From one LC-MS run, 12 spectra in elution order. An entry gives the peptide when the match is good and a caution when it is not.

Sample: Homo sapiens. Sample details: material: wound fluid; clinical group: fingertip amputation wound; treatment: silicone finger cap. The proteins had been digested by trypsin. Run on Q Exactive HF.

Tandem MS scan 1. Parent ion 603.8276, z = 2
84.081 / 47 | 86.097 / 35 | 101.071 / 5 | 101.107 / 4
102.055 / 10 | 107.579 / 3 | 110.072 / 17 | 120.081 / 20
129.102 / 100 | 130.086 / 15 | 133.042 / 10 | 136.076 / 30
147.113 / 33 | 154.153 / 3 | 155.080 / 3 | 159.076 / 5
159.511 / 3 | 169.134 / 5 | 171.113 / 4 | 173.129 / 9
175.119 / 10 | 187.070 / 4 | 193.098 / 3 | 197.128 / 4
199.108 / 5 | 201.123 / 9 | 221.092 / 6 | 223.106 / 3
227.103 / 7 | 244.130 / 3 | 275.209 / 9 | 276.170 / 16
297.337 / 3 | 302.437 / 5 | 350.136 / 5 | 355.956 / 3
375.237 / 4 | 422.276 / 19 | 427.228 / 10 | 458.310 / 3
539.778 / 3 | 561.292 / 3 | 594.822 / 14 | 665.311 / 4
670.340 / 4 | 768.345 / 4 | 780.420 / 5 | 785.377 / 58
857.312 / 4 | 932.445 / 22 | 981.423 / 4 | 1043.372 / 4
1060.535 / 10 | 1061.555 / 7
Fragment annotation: 84.081 immonium K-NH3, 86.097 immonium L/I, 101.107 immonium K, 120.081 immonium F, 129.102 y1-H2O, 130.086 y1-NH3, 147.113 y1, 244.130 internal GSV, 275.209 y2, 276.170 internal FK, 422.276 y3, 427.228 b3, 594.822 prec-H2O(2+), 768.345 b7-NH3, 780.420 y7, 785.377 b7, 932.445 b8, 1060.535 b9
Top hit: [Acetyl]-RLDGSVDFKK
Est. probability: 0.65

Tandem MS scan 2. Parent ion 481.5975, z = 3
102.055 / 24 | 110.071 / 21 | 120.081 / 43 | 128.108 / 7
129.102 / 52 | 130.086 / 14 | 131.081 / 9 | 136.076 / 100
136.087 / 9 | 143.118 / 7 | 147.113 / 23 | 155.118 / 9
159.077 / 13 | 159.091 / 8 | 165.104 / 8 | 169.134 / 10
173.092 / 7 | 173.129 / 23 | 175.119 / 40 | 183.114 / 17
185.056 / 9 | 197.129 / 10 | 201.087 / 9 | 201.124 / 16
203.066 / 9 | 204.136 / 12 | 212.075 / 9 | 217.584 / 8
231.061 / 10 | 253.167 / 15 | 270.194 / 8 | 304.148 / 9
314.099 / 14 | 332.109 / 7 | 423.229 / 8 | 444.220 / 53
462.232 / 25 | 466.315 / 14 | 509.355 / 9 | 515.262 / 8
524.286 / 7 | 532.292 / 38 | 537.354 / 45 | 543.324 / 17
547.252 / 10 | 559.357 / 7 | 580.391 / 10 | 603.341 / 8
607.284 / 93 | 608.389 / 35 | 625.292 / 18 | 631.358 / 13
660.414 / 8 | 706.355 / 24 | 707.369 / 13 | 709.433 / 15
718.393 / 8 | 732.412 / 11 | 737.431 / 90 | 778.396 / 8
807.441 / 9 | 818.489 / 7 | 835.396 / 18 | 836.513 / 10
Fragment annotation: none
Top hit: unknown

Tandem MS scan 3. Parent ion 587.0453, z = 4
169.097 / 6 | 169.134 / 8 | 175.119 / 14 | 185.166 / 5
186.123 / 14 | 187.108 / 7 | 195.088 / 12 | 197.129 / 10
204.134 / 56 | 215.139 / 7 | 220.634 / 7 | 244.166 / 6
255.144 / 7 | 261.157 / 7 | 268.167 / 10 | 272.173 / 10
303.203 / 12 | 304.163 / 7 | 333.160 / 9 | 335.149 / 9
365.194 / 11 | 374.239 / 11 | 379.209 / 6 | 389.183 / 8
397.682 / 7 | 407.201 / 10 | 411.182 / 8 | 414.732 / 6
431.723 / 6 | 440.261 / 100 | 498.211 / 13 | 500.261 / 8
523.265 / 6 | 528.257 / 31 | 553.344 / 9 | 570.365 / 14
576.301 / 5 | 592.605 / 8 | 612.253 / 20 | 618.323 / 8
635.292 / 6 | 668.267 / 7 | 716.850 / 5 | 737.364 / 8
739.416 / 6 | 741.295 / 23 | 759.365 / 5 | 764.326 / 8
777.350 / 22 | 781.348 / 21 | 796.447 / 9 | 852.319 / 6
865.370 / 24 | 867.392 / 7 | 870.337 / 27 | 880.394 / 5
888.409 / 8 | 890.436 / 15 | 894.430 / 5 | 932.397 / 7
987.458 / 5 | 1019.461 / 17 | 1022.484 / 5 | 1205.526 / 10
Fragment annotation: 186.123 y2-H2O, 187.108 y2-NH3, 195.088 b2, 204.134 y2, 268.167 internal PVA, 303.203 y3, 333.160 b6(2+), 365.194 b4, 374.239 y4, 397.682 b7(2+), 500.261 a5, 528.257 b5, 570.365 y6, 592.605 b14(3+), 888.409 b14(2+)
Top hit: HGGLYHEN[Deamidated]M[Oxidation]RRPYFPVAVGK
Est. probability: 0.90
Mods: deamidation on N8 and oxidation on M9
Order not shown by the fragments: H1-G2, G3-L4, N8-F14, P15-V16, G19-K20

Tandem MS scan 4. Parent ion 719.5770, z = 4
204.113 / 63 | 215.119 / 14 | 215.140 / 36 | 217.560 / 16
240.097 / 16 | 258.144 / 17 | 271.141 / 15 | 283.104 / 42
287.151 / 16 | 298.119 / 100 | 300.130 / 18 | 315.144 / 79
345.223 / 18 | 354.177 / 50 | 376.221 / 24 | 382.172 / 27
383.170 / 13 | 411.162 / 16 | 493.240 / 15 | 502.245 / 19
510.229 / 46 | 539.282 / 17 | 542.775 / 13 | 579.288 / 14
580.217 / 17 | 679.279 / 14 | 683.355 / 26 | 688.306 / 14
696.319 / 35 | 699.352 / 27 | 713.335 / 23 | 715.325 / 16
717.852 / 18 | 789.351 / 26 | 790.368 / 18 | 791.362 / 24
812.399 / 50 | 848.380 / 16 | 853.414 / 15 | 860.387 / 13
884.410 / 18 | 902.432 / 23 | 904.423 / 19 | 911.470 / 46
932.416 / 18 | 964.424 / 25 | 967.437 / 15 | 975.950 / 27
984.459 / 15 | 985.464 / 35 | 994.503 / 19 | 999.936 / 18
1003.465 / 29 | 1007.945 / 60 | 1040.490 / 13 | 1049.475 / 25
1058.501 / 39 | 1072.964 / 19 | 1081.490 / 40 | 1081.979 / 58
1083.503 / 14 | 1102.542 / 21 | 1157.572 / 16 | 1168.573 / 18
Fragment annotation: 258.144 y2-NH3, 271.141 internal GNV, 287.151 a2, 298.119 b2-NH3, 315.144 b2, 376.221 y3, 539.282 y4, 696.319 b6-H2O, 715.325 prec-NH3(4+), 717.852 y11(2+), 791.362 y12(2+), 884.410 y14(2+), 964.424 y15(2+), 967.437 y7-NH3, 975.950 y16-CH4SO(2+), 984.459 y7, 1007.945 y16(2+), 1049.475 y17-CH4SO(2+), 1072.964 y17-NH3(2+), 1081.490 y17(2+), 1168.573 y9
Top hit: WQEGNVFSC[Carbamidomethyl]SVM[Oxidation]HEALH[Carbamidomethyl]NHYTQK
Est. probability: 0.30
Close rivals: WQEGNVFSC[Carbamidomethyl]SVM[Oxidation]HEALHNH[Carbamidomethyl]YTQK (confidence 0.10)
Localization is not certain.

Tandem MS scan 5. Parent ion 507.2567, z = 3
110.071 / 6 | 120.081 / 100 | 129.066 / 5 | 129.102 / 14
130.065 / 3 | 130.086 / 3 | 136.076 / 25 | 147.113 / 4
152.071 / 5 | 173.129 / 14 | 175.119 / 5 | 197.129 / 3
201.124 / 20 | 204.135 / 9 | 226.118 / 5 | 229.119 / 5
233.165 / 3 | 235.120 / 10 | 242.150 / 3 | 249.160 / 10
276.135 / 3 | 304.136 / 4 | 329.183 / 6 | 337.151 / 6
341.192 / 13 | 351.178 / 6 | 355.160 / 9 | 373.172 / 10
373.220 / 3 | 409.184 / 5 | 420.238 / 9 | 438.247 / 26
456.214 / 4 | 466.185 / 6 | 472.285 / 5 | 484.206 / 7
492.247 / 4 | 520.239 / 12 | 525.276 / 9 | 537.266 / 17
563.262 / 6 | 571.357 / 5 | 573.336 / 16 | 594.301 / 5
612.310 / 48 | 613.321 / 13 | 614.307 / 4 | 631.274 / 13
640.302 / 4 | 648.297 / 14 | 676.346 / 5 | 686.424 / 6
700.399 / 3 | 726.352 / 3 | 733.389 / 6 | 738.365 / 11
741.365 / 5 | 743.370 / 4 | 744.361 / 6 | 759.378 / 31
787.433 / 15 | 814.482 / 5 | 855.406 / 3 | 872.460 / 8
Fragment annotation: 110.071 immonium H, 120.081 immonium F, 129.102 y1-H2O, 130.086 y1-NH3, 147.113 y1, 204.135 y2, 226.118 b2-H2O, 235.120 internal PH, 242.150 internal QL, 276.135 internal FQ, 341.192 y3, 355.160 b3-H2O, 373.172 b3, 409.184 internal SSPH, 420.238 y4-H2O, 438.247 y4, 492.247 y9-NH3(2+), 520.239 b4, 525.276 y5, 594.301 y6-H2O, 612.310 y6, 631.274 b5-NH3, 648.297 b5, 741.365 y7-H2O, 743.370 b6-H2O, 744.361 b6-NH3, 759.378 y7, 872.460 y8
Top hit: [Formyl]-SKEFQLFSSPHGK
Est. probability: 0.85
Close rivals: S[Formyl]KEFQLFSSPHGK (confidence 0.05)
Localization is not certain.
Mods: formylation on the N-terminus
Order not shown by the fragments: S1-E3

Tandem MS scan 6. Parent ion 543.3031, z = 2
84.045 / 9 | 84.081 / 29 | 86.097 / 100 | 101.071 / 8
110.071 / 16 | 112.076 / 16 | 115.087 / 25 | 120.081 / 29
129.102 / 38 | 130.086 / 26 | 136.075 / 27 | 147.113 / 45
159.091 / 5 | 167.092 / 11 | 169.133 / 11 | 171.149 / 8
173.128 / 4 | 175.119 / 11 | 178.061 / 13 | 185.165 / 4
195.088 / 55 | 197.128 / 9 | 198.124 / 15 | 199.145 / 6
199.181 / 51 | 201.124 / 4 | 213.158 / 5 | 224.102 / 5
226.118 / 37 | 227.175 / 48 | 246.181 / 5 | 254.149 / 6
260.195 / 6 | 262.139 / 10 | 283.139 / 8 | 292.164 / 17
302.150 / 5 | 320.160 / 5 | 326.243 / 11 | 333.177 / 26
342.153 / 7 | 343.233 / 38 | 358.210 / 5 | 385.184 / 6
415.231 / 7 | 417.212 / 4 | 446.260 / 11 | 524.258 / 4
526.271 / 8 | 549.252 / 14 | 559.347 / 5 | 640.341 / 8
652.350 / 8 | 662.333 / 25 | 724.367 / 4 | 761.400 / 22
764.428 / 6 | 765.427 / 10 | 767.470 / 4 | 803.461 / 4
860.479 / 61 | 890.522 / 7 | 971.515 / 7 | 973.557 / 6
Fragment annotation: 84.045 immonium Q-NH3, 84.081 immonium K-NH3, 86.097 immonium L/I, 101.071 immonium Q, 120.081 immonium F, 129.102 y1-H2O, 130.086 y1-NH3, 147.113 y1, 198.124 a2, 226.118 b2, 262.139 y2, 283.139 b3, 302.150 internal GPF, 333.177 y3, 358.210 internal PFL, 415.231 internal GPFL, 446.260 y4, 559.347 y5, 640.341 b6, 803.461 y7, 860.479 y8, 971.515 y9-NH3
Top hit: PQGPFLIADK
Est. probability: 0.99
Mods: none
Order not shown by the fragments: P1-Q2, P4-F5

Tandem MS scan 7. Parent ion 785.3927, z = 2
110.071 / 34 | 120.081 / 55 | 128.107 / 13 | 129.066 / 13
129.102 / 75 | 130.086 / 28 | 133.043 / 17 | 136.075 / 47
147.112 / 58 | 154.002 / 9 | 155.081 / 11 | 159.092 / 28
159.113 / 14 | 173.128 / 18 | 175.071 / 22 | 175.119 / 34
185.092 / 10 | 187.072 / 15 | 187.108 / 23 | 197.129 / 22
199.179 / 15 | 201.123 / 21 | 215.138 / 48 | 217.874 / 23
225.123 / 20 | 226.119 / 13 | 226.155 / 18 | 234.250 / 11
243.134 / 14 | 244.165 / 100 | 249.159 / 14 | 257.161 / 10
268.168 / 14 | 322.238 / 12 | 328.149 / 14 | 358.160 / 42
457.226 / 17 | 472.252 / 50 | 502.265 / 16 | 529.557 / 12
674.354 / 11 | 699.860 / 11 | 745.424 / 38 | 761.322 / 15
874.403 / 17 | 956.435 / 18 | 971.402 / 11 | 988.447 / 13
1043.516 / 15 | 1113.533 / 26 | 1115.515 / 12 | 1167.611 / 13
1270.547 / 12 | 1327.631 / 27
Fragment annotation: 110.071 immonium H, 129.102 y1-H2O, 130.086 y1-NH3, 133.043 immonium C(cam), 136.075 immonium Y, 147.112 y1, 215.138 a2, 225.123 b2-H2O, 226.155 y2-H2O, 243.134 b2, 244.165 y2, 358.160 b3, 457.226 b4, 502.265 internal PGYAL, 745.424 y7, 1113.533 y10, 1327.631 y12
Top hit: [Acetyl]-SIDVAC[Carbamidomethyl]HPGYALPK
Est. probability: 0.40

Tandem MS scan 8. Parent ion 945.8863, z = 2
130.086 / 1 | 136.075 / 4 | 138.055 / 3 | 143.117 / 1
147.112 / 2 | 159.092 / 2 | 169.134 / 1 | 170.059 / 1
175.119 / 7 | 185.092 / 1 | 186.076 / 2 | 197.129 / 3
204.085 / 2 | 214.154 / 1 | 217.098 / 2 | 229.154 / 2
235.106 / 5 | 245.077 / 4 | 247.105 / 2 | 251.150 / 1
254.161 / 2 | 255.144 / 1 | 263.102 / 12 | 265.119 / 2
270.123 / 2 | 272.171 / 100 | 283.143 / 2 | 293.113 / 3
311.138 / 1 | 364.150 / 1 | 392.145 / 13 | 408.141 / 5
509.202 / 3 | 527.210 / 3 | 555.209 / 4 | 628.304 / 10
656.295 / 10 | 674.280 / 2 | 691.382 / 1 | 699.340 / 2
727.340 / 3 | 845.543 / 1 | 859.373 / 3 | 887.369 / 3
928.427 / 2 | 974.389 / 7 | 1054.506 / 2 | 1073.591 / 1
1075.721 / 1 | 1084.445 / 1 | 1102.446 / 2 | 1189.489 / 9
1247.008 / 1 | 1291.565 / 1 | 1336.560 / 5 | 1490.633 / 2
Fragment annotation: 136.075 immonium Y, 175.119 y1, 235.106 a2, 245.077 internal DE, 254.161 y2-H2O, 255.144 y2-NH3, 263.102 b2, 265.119 internal EY-CO, 272.171 y2, 283.143 internal YF-CO, 293.113 internal EY, 311.138 internal YF, 364.150 a3, 392.145 b3, 408.141 internal DEY, 527.210 a4, 555.209 b4, 628.304 y6, 699.340 y7, 859.373 y8, 974.389 y9, 1084.445 y10-H2O, 1102.446 y10, 1189.489 y11, 1336.560 y12
Top hit: FDEYFSQS[Formyl]C[Carbamidomethyl]APGSDPR
Est. probability: 0.65
Close rivals: FDEYFSQSC[Carbamidomethyl]APGS[Formyl]DPR (confidence 0.20)
Localization is not certain.

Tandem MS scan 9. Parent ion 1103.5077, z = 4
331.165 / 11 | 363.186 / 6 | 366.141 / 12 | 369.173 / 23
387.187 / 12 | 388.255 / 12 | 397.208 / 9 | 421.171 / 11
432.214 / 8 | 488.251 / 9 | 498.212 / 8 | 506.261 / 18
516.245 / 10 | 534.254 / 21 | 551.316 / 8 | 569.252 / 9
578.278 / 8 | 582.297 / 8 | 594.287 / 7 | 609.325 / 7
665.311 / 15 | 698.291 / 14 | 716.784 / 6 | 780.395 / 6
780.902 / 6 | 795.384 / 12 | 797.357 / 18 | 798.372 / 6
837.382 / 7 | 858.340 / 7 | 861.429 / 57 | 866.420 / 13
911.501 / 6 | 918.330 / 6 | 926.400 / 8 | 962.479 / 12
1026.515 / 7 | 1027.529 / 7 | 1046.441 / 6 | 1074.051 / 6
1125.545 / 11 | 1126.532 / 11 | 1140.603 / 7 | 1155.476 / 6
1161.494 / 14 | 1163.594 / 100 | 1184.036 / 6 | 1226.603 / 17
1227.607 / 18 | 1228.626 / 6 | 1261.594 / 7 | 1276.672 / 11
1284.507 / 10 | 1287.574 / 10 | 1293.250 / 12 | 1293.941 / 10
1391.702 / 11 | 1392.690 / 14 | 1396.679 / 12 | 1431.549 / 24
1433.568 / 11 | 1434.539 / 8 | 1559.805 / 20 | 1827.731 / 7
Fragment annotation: 369.173 b4-H2O, 387.187 b4, 506.261 a5, 516.245 b5-H2O, 534.254 b5, 578.278 y5, 594.287 internal PGPLND, 665.311 y6, 861.429 y8, 962.479 y9, 1125.545 y10, 1226.603 y11, 1227.607 y11 13C, 1396.679 y13
Top hit: DLTGFPGPLNDQDNEDC[Carbamidomethyl]INRHNVYIN[Deamidated]GITYTPVSSTNEK as its M+2 isotope
Est. probability: 0.30
Close rivals: DLTGFPGPLNDQDNEDC[Carbamidomethyl]INRHN[Deamidated]VYINGITYTPVSSTNEK as its M+2 isotope (confidence 0.05); DLTGFPGPLN[Deamidated]DQDNEDC[Carbamidomethyl]INRHNVYINGITYTPVSSTNEK as its M+2 isotope (confidence 0.05); DLTGFPGPLNDQDN[Deamidated]EDC[Carbamidomethyl]INRHNVYINGITYTPVSSTNEK as its M+2 isotope (confidence 0.05)

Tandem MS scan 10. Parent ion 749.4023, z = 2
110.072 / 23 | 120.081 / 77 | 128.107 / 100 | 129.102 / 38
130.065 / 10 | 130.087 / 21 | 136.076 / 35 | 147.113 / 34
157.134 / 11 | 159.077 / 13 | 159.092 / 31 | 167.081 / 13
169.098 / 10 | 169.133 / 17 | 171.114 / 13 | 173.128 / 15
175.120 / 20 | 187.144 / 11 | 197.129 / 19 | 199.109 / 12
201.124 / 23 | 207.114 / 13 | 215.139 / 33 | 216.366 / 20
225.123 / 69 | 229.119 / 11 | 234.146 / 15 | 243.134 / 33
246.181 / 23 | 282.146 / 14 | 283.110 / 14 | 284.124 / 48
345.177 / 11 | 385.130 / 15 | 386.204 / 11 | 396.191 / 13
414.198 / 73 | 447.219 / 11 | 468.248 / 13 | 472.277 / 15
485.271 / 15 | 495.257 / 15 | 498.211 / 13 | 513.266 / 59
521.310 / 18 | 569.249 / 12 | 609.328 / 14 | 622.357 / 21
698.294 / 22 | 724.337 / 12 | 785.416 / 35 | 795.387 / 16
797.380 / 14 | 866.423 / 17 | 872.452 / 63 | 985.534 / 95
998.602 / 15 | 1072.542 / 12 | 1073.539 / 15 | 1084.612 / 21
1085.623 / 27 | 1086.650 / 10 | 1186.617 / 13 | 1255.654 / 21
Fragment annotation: 120.081 immonium F, 128.107 a1, 129.102 y1-H2O, 130.087 y1-NH3, 136.076 immonium Y, 147.113 y1, 173.128 internal LS-CO, 201.124 internal LS, 215.139 a2, 225.123 b2-H2O, 243.134 b2, 246.181 y2, 282.146 b3-H2O, 386.204 a4, 396.191 b4-H2O, 414.198 b4, 485.271 a5, 495.257 b5-H2O, 513.266 b5, 521.310 y4, 609.328 b6-NH3, 622.357 y5, 785.416 y6, 872.452 y7, 985.534 y8, 1084.612 y9, 1085.623 y9 13C, 1255.654 y11
Top hit: [Acetyl]-LSGNVLSYTFQVK
Est. probability: 0.85
Mods: acetylation on the N-terminus
Order not shown by the fragments: L1-S2, G3-N4, F10-Q11

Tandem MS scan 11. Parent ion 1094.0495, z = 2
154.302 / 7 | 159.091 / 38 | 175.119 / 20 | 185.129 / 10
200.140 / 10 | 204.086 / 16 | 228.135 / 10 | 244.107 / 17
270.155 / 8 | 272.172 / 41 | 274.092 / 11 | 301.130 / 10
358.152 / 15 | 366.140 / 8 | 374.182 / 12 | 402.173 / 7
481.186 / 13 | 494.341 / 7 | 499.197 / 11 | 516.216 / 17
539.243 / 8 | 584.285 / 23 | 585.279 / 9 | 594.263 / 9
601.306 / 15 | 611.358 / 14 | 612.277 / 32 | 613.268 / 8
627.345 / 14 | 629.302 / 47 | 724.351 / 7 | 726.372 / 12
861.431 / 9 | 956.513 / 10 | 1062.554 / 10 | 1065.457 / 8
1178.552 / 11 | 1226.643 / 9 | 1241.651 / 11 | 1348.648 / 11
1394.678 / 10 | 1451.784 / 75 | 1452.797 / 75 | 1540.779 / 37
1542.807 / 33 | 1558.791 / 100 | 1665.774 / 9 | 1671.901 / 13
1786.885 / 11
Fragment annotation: 159.091 immonium W, 175.119 y1, 200.140 internal NI-CO, 228.135 internal NI, 244.107 internal GW, 272.172 y2, 301.130 internal WN, 358.152 internal GWN, 374.182 a4, 402.173 b4, 499.197 b5-NH3, 516.216 b5, 601.306 a6, 612.277 b6-NH3, 627.345 y5, 629.302 b6, 724.351 y6-H2O, 1065.457 y8, 1178.552 y9, 1348.648 y11, 1540.779 y13-H2O, 1558.791 y13, 1671.901 y14, 1786.885 b16
Top hit: SAGWNIPIGLLYC[Carbamidomethyl]DLP[Oxidation]EPR
Est. probability: 0.60

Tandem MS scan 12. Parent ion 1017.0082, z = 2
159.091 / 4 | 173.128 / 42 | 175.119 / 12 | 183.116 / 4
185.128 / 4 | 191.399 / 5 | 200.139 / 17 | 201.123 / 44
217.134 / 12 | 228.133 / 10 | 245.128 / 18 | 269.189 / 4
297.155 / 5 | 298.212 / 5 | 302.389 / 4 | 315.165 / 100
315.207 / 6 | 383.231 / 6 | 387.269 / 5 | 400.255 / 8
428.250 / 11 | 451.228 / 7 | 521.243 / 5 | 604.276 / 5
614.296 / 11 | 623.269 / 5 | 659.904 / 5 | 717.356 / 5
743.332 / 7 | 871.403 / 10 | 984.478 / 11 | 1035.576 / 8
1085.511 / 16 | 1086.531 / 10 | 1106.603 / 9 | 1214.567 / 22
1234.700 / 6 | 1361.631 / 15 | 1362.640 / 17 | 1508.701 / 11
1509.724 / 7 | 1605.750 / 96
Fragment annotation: 173.128 a2, 175.119 y1, 183.116 b2-H2O, 200.139 internal IN-CO, 201.123 b2, 217.134 internal PF-CO, 228.133 internal IN, 245.128 internal PF, 297.155 b3-H2O, 315.165 b3, 400.255 a4, 428.250 b4, 451.228 y3, 614.296 y4, 743.332 y5, 871.403 y6, 984.478 y7, 1085.511 y8, 1214.567 y9, 1361.631 y10, 1362.640 y10 13C, 1508.701 y11, 1605.750 y12
Top hit: SINLPFFETLQEYFER
Est. probability: 0.99
Mods: none
Order not shown by the fragments: S1-I2, F14-E15